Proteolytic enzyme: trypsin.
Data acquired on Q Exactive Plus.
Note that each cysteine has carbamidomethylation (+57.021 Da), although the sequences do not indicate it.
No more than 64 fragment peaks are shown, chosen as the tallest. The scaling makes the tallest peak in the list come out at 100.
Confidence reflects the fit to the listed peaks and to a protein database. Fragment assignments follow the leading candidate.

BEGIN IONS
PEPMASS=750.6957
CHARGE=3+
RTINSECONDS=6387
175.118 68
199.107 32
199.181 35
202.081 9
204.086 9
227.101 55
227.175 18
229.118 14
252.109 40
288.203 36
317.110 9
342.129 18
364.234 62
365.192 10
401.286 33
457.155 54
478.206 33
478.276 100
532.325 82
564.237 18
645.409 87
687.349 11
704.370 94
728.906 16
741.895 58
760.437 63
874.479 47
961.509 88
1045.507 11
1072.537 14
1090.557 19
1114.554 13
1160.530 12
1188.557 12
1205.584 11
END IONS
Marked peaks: 175.118 [y1 +R]; 288.203 [y2 +L]; 401.286 [y3 +L]; 532.325 [y4 +M]; 645.409 [y5 +L]; 760.437 [y6 +D]; 874.479 [y7 +N]; 961.509 [y8 +S]; 1090.557 [y9 +E]; 1205.584 [y10 +D]; 227.175 [b2 +II]; 364.234 [b3 +H]; 478.276 [b4 +N]; 704.370 [b6 +PE]; 1160.530 [b10]; 1072.537 [y9-H2O]; 1188.557 [y10-NH3]; 687.349 [b6-NH3]; 199.181 [a2]; 199.107 [internal-PE-CO]; 202.081 [internal-SN]; 227.101 [internal-PE]; 229.118 [internal-DL]; 252.109 [internal-HN]; 317.110 [internal-SND]; 342.129 [internal-PED]; 365.192 [internal-IHN]; 457.155 [internal-PEDD]; 478.206 [internal-HNPE]
Rank 1: IIHNPEPEDDESNDLMLLR 0.99
Elemental formula: C95H152N26O35S | Intensity explained: 90% | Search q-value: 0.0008 | Precursor neutral mass: 2249.065 Da | Stretches of unproven order: P5-E6, P7-D9